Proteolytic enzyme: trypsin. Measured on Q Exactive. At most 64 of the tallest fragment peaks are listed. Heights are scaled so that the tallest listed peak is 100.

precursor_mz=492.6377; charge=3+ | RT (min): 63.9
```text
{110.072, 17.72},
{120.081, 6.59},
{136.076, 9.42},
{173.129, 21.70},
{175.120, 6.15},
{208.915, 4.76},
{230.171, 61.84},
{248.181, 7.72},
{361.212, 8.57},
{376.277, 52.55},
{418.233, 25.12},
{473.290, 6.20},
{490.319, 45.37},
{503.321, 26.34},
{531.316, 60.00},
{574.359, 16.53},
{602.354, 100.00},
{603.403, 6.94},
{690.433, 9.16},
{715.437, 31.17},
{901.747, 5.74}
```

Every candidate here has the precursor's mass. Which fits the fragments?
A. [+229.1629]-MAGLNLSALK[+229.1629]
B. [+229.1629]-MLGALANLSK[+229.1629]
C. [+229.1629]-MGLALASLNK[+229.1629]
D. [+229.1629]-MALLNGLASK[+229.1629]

C
b and y ions matched: 3 for A, 6 for B, 9 for C and 2 for D.

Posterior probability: 0.99
Marked peaks: intact tag (230.171) | b1 (361.212) | y1 (376.277) | b2 (418.233) | y2-NH3 (473.290) | y2 (490.319) | a3 (503.321) | b3 (531.316) | a4 (574.359) | b4 (602.354) | y3 (603.403) | y4 (690.433) | b5 (715.437)